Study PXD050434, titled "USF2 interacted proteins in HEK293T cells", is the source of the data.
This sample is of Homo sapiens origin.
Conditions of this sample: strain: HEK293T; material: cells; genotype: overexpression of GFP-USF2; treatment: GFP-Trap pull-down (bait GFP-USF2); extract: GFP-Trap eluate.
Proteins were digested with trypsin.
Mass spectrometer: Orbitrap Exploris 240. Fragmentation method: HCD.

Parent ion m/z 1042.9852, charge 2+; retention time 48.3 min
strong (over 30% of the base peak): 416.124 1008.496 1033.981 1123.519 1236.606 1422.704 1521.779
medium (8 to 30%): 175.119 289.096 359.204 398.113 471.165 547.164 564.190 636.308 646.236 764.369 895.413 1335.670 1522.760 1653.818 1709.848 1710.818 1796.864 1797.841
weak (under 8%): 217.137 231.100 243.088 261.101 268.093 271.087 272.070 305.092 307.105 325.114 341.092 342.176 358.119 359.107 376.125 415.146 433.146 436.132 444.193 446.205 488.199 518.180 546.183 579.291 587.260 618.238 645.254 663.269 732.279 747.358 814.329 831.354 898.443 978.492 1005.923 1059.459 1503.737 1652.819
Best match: QC(+57.02)SGMVSVLDLMQGGYPSR (0.99)
Modified residues: carbamidomethylation on C2 | Elemental formula: C86H141N25O29S3 | Theoretical neutral mass: 2083.9489 Da | Error: +3.3 ppm | Explained intensity: 80% | Bond coverage: 15 of 18 | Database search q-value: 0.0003 | Protein match: Unconventional myosin-VI (MYO6, Q9UM54) | Neutral mass: 2083.956 Da | Residues the ladder does not order: Q1-C2, G15-Y16, P17-S18
Peak labels: 175.119 [y1] | 359.204 [y3] | 579.291 [y5] | 636.308 [y6] | 764.369 [y7] | 895.413 [y8] | 1008.496 [y9] | 1123.519 [y10] | 1236.606 [y11] | 1335.670 [y12] | 1422.704 [y13] | 1521.779 [y14] | 1652.819 [y15] | 1709.848 [y16] | 1796.864 [y17] | 289.096 [b2] | 376.125 [b3] | 433.146 [b4] | 564.190 [b5] | 663.269 [b6] | 342.176 [y3-NH3] | 271.087 [b2-H2O] | 272.070 [b2-NH3] | 358.119 [b3-H2O] | 359.107 [b3-NH3] | 415.146 [b4-H2O] | 416.124 [b4-NH3] | 546.183 [b5-H2O] | 547.164 [b5-NH3] | 645.254 [b6-H2O] | 646.236 [b6-NH3] | 732.279 [b7-H2O] | 831.354 [b8-H2O] | 1059.459 [b10-H2O] | 261.101 [a2] | 1033.981 [prec-H2O(2+)] | 305.092 [C(+57.02)SG internal] | 436.132 [C(+57.02)SGM internal] | 1653.818 [y15 iso1]